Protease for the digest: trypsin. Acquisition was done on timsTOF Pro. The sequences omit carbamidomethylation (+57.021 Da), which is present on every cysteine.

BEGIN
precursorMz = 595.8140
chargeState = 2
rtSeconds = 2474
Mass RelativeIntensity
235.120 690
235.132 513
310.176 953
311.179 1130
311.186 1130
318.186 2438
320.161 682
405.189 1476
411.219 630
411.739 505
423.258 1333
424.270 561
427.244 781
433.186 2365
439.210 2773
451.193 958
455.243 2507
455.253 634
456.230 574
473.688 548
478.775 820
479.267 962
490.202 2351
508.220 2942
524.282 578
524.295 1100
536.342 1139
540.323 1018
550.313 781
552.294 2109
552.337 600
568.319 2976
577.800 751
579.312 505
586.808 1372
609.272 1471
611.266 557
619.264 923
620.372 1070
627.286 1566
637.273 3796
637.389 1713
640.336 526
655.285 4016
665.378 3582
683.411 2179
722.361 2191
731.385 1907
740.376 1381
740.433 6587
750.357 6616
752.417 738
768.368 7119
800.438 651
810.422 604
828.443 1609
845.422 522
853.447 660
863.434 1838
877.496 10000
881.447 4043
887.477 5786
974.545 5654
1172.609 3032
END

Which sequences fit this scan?
ESPHGFLLYK [99%]

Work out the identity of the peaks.
310.176 (y2 +YK), 423.258 (y3 +L), 536.342 (y4 +L), 683.411 (y5 +F), 740.433 (y6 +G), 877.496 (y7 +H), 974.545 (y8 +P), 451.193 (b4), 508.220 (b5 +G), 655.285 (b6 +F), 768.368 (b7 +L), 881.447 (b8 +L), 479.267 (y8-NH3 2+), 433.186 (b4-H2O), 490.202 (b5-H2O), 637.273 (b6-H2O), 750.357 (b7-H2O), 863.434 (b8-H2O), 627.286 (a6), 740.376 (a7), 586.808 (prec-H2O 2+), 235.120 (int(PH)), 439.210 (int(PHGF)), 455.243 (int(HGFL)), 552.294 (int(PHGFL)), 665.378 (int(PHGFLL))

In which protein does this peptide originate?
Zona pellucida sperm-binding protein 3 (si:ch211-67f13.7, A0A8C9X1A7, Sander lucioperca), residues 163 to 172.

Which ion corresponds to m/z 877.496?
That's y7 at m/z 877.496, in other words the last 7 residues (HGFLLYK), charge 1+.

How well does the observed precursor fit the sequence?
The theoretical m/z is 595.8139, which gives an error of +0.2 ppm.